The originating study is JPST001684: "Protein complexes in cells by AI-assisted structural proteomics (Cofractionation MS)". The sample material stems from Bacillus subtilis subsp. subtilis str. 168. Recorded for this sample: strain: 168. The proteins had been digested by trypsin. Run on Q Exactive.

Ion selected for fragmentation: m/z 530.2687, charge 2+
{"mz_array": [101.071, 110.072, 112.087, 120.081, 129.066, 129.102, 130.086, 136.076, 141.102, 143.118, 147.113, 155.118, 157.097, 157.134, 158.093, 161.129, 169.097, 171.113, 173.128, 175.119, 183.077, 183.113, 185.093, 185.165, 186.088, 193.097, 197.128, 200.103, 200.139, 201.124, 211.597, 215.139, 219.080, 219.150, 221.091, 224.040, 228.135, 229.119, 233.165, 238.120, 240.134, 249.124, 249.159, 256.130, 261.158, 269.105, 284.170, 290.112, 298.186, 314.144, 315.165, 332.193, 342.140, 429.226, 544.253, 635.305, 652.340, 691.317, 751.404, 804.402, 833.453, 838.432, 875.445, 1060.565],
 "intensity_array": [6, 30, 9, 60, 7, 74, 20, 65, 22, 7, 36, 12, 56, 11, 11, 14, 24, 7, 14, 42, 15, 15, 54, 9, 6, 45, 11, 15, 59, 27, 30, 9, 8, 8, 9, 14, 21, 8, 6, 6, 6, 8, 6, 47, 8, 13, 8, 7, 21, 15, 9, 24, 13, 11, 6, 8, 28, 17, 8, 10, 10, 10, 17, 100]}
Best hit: no peptide assigned
Observed mass: 1058.523 Da